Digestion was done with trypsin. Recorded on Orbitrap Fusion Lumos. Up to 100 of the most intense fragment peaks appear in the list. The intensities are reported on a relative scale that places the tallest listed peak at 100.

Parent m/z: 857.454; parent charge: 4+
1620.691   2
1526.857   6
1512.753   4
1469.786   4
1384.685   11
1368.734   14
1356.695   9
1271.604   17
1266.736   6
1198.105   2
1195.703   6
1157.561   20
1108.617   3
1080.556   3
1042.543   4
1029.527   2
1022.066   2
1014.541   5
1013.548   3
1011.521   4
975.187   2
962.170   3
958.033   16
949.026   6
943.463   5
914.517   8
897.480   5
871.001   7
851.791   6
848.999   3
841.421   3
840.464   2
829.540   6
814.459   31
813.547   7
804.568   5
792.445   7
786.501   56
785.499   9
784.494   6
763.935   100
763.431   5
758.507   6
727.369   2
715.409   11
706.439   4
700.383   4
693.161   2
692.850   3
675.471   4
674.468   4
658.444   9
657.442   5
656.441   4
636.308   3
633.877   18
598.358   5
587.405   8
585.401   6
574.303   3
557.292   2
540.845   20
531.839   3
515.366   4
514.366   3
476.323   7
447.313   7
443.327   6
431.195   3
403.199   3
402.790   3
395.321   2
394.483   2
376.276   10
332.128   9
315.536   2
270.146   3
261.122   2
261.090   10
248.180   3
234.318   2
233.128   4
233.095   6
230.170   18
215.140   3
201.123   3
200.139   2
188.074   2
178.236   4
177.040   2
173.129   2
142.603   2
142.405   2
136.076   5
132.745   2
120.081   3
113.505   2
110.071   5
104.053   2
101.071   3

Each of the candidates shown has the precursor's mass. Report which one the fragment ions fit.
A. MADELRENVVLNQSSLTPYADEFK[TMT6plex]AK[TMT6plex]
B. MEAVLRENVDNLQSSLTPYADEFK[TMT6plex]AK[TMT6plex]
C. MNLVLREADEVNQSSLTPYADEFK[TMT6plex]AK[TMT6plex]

Answer B: MEAVLRENVDNLQSSLTPYADEFK[TMT6plex]AK[TMT6plex]. The b and y ion matches total 22 for A, 30 for B and 22 for C.

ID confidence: 99%
Identified fragments:
  101.071 imm(Q)
  104.053 imm(M)
  120.081 imm(F)
  136.076 imm(Y)
  173.129 internal SL-CO
  201.123 internal SL
  215.140 internal LT
  230.170 tag ion
  233.095 a2
  233.128 internal PY-CO
  261.090 b2
  261.122 internal PY
  332.128 b3
  376.276 y1
  402.790 y3++
  403.199 a4
  431.195 b4
  447.313 y2
  476.323 y4++
  531.839 y5-H2O++
  540.845 y5++
  598.358 y6++
  633.877 y7++
  636.308 b11++
  692.850 b12++
  700.383 b6
  715.409 y8++
  763.935 y9++
  804.568 y3
  814.459 y10++
  871.001 y11++
  914.517 y12++
  943.463 b8
  949.026 y13-H2O++
  958.033 y13++
  1013.548 y14-NH3++
  1014.541 a9
  1022.066 y14++
  1042.543 b9
  1157.561 b10
  1195.703 y6
  1266.736 y7
  1271.604 b11
  1356.695 a12
  1384.685 b12
  1512.753 b13
  1526.857 y9